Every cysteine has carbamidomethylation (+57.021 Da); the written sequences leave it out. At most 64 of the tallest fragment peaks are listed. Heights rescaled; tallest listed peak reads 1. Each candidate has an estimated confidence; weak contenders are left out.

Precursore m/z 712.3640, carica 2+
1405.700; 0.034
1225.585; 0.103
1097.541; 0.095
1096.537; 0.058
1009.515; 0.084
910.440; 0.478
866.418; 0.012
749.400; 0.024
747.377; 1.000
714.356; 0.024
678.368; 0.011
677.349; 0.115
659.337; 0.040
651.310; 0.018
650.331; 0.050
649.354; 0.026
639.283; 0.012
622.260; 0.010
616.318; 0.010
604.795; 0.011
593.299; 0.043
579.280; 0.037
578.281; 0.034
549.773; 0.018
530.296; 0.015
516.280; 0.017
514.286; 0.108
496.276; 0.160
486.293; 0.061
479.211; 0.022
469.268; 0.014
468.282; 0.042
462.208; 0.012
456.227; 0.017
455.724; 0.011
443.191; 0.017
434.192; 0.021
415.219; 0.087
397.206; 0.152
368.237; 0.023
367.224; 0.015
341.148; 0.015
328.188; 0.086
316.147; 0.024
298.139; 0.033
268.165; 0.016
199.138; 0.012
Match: VVESVYPGGYTPR
Estimated probability: 99%
Runners-up: nothing close
Modifications: none
Elemental formula: C65H98N16O20
Monoisotopic mass: 1422.7143 Da
Bond coverage: 7 of 12
Source protein: Iron complex outermembrane recepter protein (SAMN05444388_105210, A0A1M5P2F0)
Residues: 423-435
Taxon: Flavobacterium johnsoniae
Order not fixed by the main ion series: G9-R13
Assignments: 593.299 is y5, 650.331 is y6, 747.377 is y7, 910.440 is y8, 455.724 is y8(2+), 1009.515 is y9, 1096.537 is y10, 1225.585 is y11, 328.188 is b3, 415.219 is b4, 514.286 is b5, 677.349 is b6, 397.206 is b4-18, 496.276 is b5-18, 659.337 is b6-18, 486.293 is a5, 649.354 is a6, 479.211 is internal-ESVY

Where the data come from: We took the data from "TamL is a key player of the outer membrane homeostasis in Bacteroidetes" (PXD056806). This sample is of Flavobacterium johnsoniae origin. Peptides were produced with trypsin as the protease. Spectra from timsTOF Pro.